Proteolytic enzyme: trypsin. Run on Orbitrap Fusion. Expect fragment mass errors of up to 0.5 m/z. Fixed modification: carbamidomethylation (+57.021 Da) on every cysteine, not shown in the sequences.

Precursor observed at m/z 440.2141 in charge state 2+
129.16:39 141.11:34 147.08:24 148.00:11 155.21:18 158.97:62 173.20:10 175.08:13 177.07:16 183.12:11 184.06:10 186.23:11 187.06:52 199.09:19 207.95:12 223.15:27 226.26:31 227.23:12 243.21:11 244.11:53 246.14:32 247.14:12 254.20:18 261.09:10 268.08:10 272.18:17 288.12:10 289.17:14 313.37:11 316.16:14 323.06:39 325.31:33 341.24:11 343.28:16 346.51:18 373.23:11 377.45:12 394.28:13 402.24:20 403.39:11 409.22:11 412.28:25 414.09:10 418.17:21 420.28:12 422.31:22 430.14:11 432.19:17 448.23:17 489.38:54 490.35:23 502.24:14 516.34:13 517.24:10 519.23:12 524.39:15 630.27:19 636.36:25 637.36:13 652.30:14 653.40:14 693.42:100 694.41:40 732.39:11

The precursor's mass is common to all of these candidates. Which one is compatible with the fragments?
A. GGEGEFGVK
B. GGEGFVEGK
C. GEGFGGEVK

Option C. The b and y ions that match come to 5 for A, 5 for B and 9 for C.

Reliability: very high
Peaks accounted for: 129.16 = y1-H2O; 147.08 = y1; 158.97 = a2; 187.06 = b2; 244.11 = b3; 246.14 = y2; 432.19 = y4; 448.23 = b5; 489.38 = y5; 490.35 = y5 isotope; 636.36 = y6; 637.36 = y6 isotope; 693.42 = y7; 694.41 = y7 isotope